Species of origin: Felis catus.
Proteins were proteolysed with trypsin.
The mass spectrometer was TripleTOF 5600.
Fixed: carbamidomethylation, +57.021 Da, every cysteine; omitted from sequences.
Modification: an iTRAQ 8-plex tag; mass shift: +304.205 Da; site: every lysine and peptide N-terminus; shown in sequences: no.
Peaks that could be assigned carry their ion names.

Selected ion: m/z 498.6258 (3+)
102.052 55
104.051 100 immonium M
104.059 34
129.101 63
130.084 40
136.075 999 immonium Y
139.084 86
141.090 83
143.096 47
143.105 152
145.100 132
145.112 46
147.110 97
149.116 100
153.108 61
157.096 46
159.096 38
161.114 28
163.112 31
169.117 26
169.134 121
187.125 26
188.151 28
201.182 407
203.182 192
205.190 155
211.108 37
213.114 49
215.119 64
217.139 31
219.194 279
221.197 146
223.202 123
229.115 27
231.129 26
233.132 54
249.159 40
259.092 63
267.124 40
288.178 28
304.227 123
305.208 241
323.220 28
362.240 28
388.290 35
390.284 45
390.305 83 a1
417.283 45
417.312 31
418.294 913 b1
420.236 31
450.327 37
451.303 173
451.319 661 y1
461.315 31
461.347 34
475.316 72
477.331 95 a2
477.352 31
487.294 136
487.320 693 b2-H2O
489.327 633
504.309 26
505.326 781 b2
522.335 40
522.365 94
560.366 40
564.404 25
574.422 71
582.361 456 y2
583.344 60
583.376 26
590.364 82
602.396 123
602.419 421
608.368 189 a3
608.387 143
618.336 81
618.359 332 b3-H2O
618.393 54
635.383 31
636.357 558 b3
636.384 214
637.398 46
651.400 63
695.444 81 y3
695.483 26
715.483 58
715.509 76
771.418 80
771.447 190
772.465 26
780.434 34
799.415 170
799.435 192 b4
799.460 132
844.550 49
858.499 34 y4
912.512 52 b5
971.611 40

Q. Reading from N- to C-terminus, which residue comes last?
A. Lysine (K).

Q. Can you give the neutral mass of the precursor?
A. M = (m/z − 1.00728) × 3 = 1492.856 Da.

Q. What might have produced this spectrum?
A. LSMYLMK
How sure: 0.99

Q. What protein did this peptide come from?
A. FAD/NAD(P)-binding domain-containing protein (CBLIF, A0ABI7X8H4), residues 489 to 495.

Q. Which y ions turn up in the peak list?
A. y1, y2, y3 and y4.

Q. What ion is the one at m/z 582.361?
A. The signal at m/z 582.361 corresponds to y2, namely the last 2 residues (MK), charge 1+.